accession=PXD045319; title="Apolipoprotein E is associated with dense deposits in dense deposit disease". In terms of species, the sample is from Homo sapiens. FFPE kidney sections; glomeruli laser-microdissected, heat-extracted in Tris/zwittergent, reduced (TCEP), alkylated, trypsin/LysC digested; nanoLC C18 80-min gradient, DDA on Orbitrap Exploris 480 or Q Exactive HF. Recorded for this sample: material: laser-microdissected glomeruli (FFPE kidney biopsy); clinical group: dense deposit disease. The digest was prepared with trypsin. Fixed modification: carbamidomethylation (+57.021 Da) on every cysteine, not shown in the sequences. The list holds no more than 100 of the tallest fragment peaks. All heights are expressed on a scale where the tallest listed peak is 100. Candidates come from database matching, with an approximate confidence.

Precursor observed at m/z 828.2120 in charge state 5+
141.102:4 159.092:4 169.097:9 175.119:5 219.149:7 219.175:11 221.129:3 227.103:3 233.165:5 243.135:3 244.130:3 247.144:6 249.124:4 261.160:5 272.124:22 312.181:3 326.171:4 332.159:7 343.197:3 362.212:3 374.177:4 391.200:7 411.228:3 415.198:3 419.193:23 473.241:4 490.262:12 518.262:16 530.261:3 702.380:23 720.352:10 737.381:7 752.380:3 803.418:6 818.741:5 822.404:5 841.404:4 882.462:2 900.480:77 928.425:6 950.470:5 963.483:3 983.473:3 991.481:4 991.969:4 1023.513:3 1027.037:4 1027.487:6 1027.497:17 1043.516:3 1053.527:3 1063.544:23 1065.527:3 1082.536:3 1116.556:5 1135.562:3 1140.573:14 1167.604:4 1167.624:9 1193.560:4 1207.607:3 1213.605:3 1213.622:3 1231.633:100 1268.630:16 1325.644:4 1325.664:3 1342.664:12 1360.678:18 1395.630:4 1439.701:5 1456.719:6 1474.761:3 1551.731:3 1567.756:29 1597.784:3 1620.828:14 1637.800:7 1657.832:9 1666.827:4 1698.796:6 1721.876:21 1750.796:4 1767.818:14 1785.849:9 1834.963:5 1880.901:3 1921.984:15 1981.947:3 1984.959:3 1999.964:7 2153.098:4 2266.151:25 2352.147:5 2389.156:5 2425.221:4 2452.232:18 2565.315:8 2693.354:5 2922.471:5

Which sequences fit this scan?
GDVFVPM(ox)ESRPDVVLQGNQMSITFLEPAYPTPGHVHR [0.95]

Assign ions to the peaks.
1231.633 (y11), 900.480 (y8), 702.380 (y6), 1063.544 (y9), 419.193 (b4), 272.124 (b3), 1721.876 (y15), 1360.678 (y12), 518.262 (b5), 1921.984 (y17), 1620.828 (y14), 1342.664 (y12-H2O), 490.262 (a5), 169.097 (int. PA), 1657.832 (b15), 391.200 (a4), 332.159 (int. PAY), 219.149 (int. VF-CO), 737.381 (y13(2+)), 247.144 (int. VF), 1456.719 (y13-NH3), 175.119 (y1), 2352.147 (y21), 261.160 (int. FL), 1834.963 (y16), 233.165 (int. FL-CO), 249.124 (int. TF), 141.102 (int. PA-CO), 221.129 (int. TF-CO), 227.103 (int. EP), 244.130 (a3), 1981.947 (b36(2+)), 243.135 (int. LE), 1213.622 (y11-H2O), 312.181 (y2), 530.261 (int. PAYPT), 1082.536 (y19-NH3(2+)), 882.462 (y8-H2O)

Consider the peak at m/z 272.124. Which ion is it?
m/z 272.124, ion b3, the first 3 residues (GDV), charge 1+.

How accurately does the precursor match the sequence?
By calculation the m/z is 828.2122, which means an error of -0.3 ppm.

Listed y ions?
y1, y2, y6, y8, y9, y11, y12, y13, y14, y15, y16, y17 and y21.

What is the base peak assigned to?
The annotation at m/z 1231.633 is y11, which stands for the last 11 residues (PAYPTPGHVHR), charge 1+.